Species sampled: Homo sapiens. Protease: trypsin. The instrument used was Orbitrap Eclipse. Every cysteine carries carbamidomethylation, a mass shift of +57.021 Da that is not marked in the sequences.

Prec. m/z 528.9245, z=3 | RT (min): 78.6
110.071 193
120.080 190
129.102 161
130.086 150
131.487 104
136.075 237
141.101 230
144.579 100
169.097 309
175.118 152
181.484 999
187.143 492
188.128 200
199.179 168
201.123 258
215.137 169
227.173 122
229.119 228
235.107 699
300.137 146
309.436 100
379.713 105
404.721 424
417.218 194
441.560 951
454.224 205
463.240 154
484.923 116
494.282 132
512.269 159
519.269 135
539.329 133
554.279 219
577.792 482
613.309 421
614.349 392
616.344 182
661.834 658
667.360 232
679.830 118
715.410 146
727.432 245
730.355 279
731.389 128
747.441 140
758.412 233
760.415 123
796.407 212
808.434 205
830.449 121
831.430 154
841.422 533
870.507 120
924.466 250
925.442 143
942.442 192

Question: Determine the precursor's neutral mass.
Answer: Multiplying (m/z − 1.00728) by 3 gives a neutral mass of 1583.752 Da.

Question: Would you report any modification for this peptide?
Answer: No modification to report.

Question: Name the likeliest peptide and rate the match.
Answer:
1. DFPAMVQELHQGGR: 99%

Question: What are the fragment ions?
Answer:
175.118 → y1
417.218 → y4
554.279 → y5
667.360 → y6
796.407 → y7
924.466 → y8
512.269 → y9²⁺
577.792 → y10²⁺
613.309 → y11²⁺
661.834 → y12²⁺
441.560 → y12³⁺
454.224 → y8-NH3²⁺
235.107 → a2
300.137 → internal PAM
110.071 → Imm-H
120.080 → Imm-F